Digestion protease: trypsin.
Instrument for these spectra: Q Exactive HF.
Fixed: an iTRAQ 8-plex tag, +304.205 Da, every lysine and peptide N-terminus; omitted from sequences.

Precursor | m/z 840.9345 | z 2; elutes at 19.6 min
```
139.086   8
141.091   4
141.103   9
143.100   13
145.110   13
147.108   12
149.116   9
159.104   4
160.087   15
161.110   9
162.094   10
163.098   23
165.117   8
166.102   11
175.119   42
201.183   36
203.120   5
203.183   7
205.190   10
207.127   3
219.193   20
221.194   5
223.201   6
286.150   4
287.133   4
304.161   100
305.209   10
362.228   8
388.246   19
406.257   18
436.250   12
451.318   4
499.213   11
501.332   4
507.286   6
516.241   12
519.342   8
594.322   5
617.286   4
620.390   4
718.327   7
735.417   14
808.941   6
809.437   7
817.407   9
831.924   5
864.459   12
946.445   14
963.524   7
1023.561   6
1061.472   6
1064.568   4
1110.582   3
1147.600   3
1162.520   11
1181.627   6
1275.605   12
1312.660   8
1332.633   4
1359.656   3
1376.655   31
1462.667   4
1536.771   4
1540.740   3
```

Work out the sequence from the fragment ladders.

Converting the precursor at m/z 840.9345 (2+) to neutral mass gives 1679.854 Da.

From the C-terminus, the y series, with water plus one proton (19.018) as its origin:
y1 175.119: +156.101 = R
y2 304.161: +129.042 = E
y4 516.241: +212.080 = tentatively D + P, order unknown
y5 617.286: +101.045 = T
y7 817.407: +200.121 = tentatively L/I + S, or T + V, order unknown
y8 946.445: +129.038 = E
y9 1061.472: +115.027 = D
y10 1162.520: +101.048 = T
y11 1275.605: +113.085 = L/I
From the last y ion up to MH+: 405.26 = T with the terminal +304.21

b ladder from the N-terminus, baseline proton = 1.007:
b1 406.257: +405.250 = T with the terminal +304.21
b2 519.342: +113.085 = L/I
b3 620.390: +101.048 = T
b4 735.417: +115.027 = D
b5 864.459: +129.042 = E
b6 963.524: +99.065 = V
b7 1064.568: +101.044 = T

Together the steps give TLTDEVTT(212.080 Da)ER, with each open stretch written as its mass. L = Leu or Ile.

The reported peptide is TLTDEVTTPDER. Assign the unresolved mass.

PD accounts for the 212.080 gap (calc. 212.080).
Total: 1679.852 Da calculated, 1679.854 Da from the precursor.

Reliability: almost certain
Peak identities: [(175.119, "y1"), (304.161, "y2"), (516.241, "y4"), (617.286, "y5"), (817.407, "y7"), (946.445, "y8"), (1061.472, "y9"), (1162.520, "y10"), (1275.605, "y11"), (406.257, "b1"), (519.342, "b2"), (620.390, "b3"), (735.417, "b4"), (864.459, "b5"), (963.524, "b6"), (1064.568, "b7"), (286.150, "y2-H2O"), (287.133, "y2-NH3"), (499.213, "y4-NH3"), (501.332, "b2-H2O"), (831.924, "parent-H2O++"), (305.209, "whole tag")]